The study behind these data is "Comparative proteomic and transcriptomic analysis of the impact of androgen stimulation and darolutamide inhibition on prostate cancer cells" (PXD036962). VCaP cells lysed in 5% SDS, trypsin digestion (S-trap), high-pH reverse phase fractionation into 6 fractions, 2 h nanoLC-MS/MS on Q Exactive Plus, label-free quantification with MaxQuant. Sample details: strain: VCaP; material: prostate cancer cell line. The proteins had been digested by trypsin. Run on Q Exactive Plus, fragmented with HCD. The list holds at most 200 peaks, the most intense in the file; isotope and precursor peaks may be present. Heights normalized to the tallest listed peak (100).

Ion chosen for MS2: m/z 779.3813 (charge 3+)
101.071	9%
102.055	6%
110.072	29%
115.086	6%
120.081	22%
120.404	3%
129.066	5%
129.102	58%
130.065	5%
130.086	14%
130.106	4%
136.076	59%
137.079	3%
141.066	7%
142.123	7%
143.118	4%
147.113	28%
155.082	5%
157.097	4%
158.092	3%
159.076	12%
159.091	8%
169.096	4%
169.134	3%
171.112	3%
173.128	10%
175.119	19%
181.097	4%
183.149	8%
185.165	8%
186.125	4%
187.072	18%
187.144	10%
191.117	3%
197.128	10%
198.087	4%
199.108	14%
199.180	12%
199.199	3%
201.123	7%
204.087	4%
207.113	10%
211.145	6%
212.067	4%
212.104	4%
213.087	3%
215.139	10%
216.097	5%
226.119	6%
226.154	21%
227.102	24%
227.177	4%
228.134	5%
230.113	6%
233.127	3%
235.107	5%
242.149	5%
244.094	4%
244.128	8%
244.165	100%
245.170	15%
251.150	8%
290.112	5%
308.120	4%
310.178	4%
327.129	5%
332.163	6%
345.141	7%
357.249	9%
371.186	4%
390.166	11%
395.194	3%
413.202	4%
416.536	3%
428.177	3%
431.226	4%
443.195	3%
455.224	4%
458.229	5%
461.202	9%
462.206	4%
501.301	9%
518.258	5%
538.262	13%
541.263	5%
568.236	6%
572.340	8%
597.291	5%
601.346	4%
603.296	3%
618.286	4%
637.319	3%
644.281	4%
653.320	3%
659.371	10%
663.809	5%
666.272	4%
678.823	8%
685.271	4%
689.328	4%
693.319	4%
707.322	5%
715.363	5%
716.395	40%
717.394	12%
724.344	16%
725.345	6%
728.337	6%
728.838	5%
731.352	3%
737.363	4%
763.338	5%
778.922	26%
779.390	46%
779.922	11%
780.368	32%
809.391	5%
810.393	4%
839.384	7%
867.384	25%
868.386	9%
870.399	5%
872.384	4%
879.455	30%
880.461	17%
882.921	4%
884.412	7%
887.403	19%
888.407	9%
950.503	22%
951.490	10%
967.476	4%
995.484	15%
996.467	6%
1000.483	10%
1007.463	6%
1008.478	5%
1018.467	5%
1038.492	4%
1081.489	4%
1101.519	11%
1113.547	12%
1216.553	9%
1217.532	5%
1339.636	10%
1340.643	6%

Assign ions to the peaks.
- 147.113: y1 +K
- 244.165: y2 +P
- 357.249: y3 +L
- 501.301: y5 +GS
- 251.150: y5^2
- 572.340: y6 +A
- 659.371: y7 +S
- 716.395: y8 +G
- 879.455: y9 +Y
- 950.503: y10 +A
- 1113.547: y11 +Y
- 1339.636: y13 +PE
- 967.476: y18^2
- 187.072: b2 +GE
- 839.384: b15^2
- 882.921: b16^2 +S
- 129.102: y1-H2O
- 130.086: y1-NH3
- 226.154: y2-H2O
- 242.149: y5-H2O^2
- 431.226: y9-H2O^2
- 603.296: b11-H2O^2
- 1038.492: b20-NH3^2
- 159.076: a2
- 198.087: int. GSA-H2O
- 216.097: int. GSA
- 390.166: int. PEY
- 461.202: int. PEYA
- 518.258: int. KPEY
- 102.055: E immonium
- 110.072: H immonium
- 136.076: Y immonium
- 130.106: y1-H2O M+1
- 137.079: Y immonium M+1
- 245.170: y2 M+1
- 462.206: int. PEYA M+1
- 717.394: y8 M+1
- 880.461: y9 M+1
- 1340.643: y13 M+1

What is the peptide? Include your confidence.
GEICHLLCKPEYAYGSAGSLPK [almost certain]

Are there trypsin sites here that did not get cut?
No missed sites.